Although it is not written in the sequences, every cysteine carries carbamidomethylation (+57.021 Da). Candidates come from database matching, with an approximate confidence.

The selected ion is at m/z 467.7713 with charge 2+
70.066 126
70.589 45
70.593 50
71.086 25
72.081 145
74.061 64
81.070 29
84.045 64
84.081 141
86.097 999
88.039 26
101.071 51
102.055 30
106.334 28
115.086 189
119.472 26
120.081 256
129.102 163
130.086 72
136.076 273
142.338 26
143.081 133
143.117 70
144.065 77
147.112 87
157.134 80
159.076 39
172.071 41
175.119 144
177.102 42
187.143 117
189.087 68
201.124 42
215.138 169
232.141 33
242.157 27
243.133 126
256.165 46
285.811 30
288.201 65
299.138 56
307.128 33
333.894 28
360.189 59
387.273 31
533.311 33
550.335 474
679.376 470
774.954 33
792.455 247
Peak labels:
- y1 +R, 175.119
- y2 +I, 288.201
- y3 +V, 387.273
- y4 +Y, 550.335
- y5 +E, 679.376
- y6 +L, 792.455
- b2 +AA, 143.081
- b3 +L, 256.165
- y4-17, 533.311
- a2, 115.086
- int(LE-28), 215.138
- int(LE), 243.133
- immonium V, 72.081
- immonium E-18, 84.045
- immonium L/I, 86.097
- immonium E, 102.055
- immonium Y, 136.076
Best candidate: AALEYVIR
Reliability: high, 99%
Calculated monoisotopic mass: 933.5284 Da | Precursor mass error: -0.3 ppm | Intensity explained: 64% | Precursor neutral mass: 933.528 Da | Order not fixed by the main ion series: none

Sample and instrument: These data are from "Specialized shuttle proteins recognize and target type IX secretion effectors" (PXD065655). The material is from Flavobacterium johnsoniae. Sample details: strain: CJ1827 (streptomycin-resistant derivative of ATCC 17061); material: cell lysate; medium: Casitone Yeast Extract (CYE); extract: anti-GFP co-immunoprecipitation after DSSO cross-linking. The peptides come from proteins digested with trypsin. The measurements were made on Q Exactive Plus. Where isotope peaks gave a fragment's charge, it was converted to its singly charged m/z.